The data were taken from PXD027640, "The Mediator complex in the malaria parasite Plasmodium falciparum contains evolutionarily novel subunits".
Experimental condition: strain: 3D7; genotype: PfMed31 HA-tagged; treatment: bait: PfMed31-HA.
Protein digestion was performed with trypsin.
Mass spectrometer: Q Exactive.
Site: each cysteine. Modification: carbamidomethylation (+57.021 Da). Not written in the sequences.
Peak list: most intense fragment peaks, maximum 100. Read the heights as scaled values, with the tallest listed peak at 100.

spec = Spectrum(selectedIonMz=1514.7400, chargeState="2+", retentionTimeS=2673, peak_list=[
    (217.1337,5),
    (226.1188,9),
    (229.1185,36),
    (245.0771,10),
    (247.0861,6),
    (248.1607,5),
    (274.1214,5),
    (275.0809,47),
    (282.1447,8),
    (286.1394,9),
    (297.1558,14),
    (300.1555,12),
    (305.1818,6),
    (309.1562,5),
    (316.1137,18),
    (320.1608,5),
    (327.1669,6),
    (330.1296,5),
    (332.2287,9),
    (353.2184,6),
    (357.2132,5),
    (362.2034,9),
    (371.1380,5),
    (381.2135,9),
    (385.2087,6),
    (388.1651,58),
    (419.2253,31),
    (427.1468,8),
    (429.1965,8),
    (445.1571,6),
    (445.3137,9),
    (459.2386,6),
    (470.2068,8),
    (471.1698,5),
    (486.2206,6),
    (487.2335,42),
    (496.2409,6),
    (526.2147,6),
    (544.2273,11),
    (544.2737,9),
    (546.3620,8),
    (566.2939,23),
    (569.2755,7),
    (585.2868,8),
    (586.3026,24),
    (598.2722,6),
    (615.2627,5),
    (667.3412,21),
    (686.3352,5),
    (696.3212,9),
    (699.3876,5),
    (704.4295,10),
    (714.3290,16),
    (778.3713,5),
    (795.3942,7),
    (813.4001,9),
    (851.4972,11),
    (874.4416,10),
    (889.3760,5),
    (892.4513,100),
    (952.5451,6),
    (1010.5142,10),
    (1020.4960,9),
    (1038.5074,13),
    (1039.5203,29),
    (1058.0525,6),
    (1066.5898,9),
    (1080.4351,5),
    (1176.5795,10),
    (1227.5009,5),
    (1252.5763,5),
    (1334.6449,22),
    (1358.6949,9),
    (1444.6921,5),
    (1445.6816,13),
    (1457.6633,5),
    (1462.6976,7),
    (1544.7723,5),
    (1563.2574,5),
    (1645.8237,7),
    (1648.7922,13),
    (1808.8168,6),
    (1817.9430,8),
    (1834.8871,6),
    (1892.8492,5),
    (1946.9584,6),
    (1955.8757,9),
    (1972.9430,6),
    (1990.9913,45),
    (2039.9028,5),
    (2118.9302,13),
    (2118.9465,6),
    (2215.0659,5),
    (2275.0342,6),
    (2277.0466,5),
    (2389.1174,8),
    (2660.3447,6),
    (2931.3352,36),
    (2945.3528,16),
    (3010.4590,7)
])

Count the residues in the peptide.
Peptide length = 26 residues.

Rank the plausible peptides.
NCIVVIDSHPFTTWYENTFGTTLGKK
Confidence: 99%

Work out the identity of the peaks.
{"a2": 247.0861, "b2": 275.0809, "y3": 332.2287, "b3-NH3": 371.1380, "b3": 388.1651, "y4": 445.3137, "a4": 459.2386, "b4-NH3": 470.2068, "b4": 487.2335, "y5": 546.3620, "b5-NH3": 569.2755, "b5": 586.3026, "b6": 699.3876, "y7": 704.4295, "y8": 851.4972, "y9": 952.5451, "a9": 1010.5142, "b9-H2O": 1020.4960, "b9": 1038.5074, "y10": 1066.5898, "y12": 1358.6949, "y13": 1544.7723, "y14": 1645.8237, "y17": 1990.9913, "y19": 2215.0659}